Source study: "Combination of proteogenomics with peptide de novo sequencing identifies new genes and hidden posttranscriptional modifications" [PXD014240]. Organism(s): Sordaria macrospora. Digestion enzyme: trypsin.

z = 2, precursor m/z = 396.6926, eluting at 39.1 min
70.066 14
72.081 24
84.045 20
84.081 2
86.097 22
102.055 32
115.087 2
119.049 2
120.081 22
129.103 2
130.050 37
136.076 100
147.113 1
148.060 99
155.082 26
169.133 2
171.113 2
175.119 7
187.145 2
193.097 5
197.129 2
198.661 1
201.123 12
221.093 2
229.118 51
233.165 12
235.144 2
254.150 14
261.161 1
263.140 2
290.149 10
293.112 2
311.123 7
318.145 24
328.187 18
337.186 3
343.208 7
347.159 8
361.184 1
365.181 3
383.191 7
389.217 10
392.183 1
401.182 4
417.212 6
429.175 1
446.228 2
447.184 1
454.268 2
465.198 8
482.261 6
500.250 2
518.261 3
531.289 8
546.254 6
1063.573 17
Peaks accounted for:
148.060: y(1) +E
311.123: y(2) +Y
465.198: y(4) +PG
229.118: b(2) +VE
328.187: b(3) +V
482.261: b(5) +PG
130.050: y(1)-H2O
293.112: y(2)-H2O
447.184: y(4)-H2O
546.254: y(5)-H2O
201.123: a(2)
454.268: a(5)
155.082: int. PG
169.133: int. VP-CO
193.097: int. GY-CO
197.129: int. VP
221.093: int. GY
254.150: int. VPG
318.145: int. PGY
383.191: int. EVPG
417.212: int. VPGY
70.066: imm. P
72.081: imm. V
84.045: imm. E-H2O
102.055: imm. E
136.076: imm. Y
Peptide: VEVPGYE
Confidence: probable, 90%
Modifications: none; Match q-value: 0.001; Protein: Elongation factor 2 (SMACR_00852, A0A8S9A7J5); Organism: Sordaria macrospora; Observed mass: 791.371 Da; Cleavage: one end was not made by the enzyme; Order taken from the database: V1-E2, P4-G5